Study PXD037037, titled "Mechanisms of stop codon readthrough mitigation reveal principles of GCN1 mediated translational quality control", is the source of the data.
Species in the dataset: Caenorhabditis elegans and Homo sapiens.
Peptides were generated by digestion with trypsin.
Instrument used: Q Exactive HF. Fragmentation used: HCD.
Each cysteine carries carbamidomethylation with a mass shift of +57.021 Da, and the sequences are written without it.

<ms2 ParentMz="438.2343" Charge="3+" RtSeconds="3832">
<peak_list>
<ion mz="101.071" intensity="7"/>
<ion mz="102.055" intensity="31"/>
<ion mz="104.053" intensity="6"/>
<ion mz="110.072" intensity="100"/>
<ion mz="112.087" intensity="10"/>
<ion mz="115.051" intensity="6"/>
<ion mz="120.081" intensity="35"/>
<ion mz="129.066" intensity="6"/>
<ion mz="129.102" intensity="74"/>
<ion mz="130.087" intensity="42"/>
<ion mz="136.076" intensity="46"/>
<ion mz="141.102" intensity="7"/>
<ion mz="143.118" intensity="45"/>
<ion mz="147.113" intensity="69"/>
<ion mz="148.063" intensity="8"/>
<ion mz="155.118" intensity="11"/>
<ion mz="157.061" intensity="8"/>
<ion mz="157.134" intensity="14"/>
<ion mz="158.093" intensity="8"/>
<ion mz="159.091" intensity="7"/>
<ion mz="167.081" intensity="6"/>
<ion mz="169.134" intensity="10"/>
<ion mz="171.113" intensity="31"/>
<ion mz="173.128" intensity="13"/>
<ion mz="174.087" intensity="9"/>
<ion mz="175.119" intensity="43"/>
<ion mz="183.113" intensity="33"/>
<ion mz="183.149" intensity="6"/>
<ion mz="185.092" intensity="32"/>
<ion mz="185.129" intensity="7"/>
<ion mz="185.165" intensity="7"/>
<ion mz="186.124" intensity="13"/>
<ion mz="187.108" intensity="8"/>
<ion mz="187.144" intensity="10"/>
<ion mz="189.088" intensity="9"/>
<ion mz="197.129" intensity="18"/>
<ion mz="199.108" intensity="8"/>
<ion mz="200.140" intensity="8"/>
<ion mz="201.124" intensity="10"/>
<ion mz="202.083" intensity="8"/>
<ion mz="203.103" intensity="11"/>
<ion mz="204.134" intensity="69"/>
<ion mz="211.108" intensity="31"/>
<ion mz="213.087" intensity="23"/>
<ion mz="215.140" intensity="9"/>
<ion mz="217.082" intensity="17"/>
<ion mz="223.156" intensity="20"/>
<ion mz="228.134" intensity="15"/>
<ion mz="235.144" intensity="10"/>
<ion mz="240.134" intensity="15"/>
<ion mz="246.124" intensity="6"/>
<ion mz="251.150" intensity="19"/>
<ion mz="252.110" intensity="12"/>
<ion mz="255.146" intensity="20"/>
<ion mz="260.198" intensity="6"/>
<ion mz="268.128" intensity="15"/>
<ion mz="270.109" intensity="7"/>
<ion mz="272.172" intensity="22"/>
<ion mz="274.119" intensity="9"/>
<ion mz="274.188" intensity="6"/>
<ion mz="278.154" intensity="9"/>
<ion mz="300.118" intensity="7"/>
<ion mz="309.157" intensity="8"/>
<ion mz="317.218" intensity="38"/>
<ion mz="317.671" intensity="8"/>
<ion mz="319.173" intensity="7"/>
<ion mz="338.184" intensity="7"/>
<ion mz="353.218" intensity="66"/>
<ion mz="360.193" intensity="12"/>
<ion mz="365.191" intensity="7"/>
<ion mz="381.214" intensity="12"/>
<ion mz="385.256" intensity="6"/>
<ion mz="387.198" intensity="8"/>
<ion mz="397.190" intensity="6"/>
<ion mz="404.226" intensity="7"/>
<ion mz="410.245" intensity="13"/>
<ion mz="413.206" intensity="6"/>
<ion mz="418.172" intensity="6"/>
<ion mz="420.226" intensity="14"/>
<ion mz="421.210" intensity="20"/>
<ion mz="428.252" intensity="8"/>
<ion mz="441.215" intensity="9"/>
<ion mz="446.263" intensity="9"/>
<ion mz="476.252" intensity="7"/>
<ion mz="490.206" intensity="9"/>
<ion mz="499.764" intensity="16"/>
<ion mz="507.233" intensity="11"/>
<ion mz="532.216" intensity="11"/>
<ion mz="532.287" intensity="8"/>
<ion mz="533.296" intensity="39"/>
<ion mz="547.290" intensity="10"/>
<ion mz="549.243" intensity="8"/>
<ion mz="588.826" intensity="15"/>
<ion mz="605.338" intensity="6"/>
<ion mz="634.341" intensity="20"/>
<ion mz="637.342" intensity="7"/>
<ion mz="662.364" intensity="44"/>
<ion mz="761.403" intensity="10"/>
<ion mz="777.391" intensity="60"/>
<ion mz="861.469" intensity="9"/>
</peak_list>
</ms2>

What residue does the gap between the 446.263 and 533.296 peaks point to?
For a gap of 87.033, the match is serine (S), with residue mass 87.032.

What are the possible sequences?
NSLHNLTSEIGK, confident

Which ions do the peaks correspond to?
102.055 = immonium E; 110.072 = immonium H; 129.102 = y1-H2O; 130.087 = y1-NH3; 147.113 = y1; 174.087 = a2; 186.124 = y2-H2O; 187.108 = y2-NH3; 202.083 = b2; 204.134 = y2; 309.157 = y6-NH3^2+; 317.218 = y3; 317.671 = y6^2+; 338.184 = SLH internal; 365.191 = LHN internal; 428.252 = y4-H2O; 446.263 = y4; 499.764 = y9^2+; 533.296 = y5; 549.243 = b5-NH3; 634.341 = y6; 861.469 = y8

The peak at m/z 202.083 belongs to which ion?
Ion: b2. m/z: 202.083. Corresponds to the first 2 residues (NS), charge 1+.